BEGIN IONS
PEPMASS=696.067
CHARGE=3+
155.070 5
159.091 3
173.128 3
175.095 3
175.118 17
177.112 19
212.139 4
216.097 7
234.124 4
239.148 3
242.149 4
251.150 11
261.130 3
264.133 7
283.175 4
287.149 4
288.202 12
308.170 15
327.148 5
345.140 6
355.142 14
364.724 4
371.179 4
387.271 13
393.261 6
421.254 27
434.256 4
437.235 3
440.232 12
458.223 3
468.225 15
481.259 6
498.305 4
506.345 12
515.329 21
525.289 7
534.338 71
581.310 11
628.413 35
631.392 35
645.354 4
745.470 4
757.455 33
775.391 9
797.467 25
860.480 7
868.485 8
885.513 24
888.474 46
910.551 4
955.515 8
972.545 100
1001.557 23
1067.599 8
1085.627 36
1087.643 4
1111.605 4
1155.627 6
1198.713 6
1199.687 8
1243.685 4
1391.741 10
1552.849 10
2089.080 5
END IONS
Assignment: IHGLLPPC(+57.02)IISQELQVLR
Posterior probability: 99%
Mods: carbamidomethylation on C8 | Calculated mass: 2085.1769 Da | Cleavages seen: 16 of 17 | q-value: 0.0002 | Observed mass: 2085.179 Da | Order taken from the database: I1-H2
Peak labels:
m/z 972.55: y8
m/z 534.34: b5
m/z 888.47: b8
m/z 1085.63: y9
m/z 631.39: b6
m/z 628.41: y5
m/z 757.46: y6
m/z 421.25: b4
m/z 885.51: y7
m/z 1001.56: b9
m/z 515.33: y4
m/z 175.12: y1
m/z 468.23: int. LPPC(+57.02)
m/z 308.17: b3
m/z 355.14: int. PPC(+57.02)
m/z 387.27: y3
m/z 288.20: y2
m/z 506.35: a5
m/z 581.31: int. PPC(+57.02)II
m/z 251.15: b2
m/z 1552.85: y13
m/z 955.52: y8-NH3
m/z 868.49: y7-NH3
m/z 216.10: int. SQ
m/z 860.48: a8
m/z 345.14: int. SQE
m/z 393.26: a4
m/z 1198.71: y10
m/z 498.31: y4-NH3
m/z 364.72: b7 2+
m/z 434.26: y7-H2O 2+
m/z 242.15: int. LQ
m/z 458.22: int. ISQE

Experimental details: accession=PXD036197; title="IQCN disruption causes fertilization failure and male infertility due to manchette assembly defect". The origin of the sample is Mus musculus. Experimental condition: strain: C57BL/6J; material: testis; time: 8 weeks of age; extract: calmodulin immunoprecipitation eluate. Proteolysis: trypsin. Instrument = Q Exactive HF. These are deconvoluted peaks, so an ion of higher charge, the precursor included, can appear at its 1+ m/z.